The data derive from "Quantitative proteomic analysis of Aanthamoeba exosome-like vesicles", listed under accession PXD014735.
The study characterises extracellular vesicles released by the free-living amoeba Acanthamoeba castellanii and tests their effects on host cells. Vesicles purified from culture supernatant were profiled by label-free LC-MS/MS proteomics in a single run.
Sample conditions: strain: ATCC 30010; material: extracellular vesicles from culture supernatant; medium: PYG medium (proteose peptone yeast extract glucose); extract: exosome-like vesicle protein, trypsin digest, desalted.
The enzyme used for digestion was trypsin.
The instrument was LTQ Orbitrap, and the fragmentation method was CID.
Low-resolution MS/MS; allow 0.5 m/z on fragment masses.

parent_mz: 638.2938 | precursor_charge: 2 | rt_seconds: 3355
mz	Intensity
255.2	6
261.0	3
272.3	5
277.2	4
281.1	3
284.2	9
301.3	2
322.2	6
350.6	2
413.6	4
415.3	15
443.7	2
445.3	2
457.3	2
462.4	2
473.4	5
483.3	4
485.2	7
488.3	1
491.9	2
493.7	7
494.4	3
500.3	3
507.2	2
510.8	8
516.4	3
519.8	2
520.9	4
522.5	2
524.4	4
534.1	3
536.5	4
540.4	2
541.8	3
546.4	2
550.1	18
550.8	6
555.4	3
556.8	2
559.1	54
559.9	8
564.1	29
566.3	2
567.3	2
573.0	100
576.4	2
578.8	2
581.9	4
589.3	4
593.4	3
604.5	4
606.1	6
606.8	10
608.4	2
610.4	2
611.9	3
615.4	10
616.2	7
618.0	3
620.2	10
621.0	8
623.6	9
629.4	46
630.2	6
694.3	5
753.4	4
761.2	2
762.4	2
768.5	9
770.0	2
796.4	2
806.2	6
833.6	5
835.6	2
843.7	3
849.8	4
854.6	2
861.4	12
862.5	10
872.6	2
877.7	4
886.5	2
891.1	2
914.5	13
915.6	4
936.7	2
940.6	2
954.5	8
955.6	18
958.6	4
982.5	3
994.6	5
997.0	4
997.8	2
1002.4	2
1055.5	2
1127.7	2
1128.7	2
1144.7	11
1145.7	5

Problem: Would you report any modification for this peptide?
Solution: No modification to report.

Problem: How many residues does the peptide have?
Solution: The peptide is 10 residues long.

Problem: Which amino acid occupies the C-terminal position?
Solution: Leucine or isoleucine, L/I.

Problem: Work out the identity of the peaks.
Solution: 415.3: y3; 516.4: y4; 768.5: y6; 954.5: y7; 559.1: y8^2; 322.2: b3; 861.4: b7; 958.6: b8; 1144.7: b9; 573.0: b9^2; 629.4: parent-H2O^2; 1145.7: b9 iso1

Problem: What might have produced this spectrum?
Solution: TGYWDHTPWL (prob. 0.99)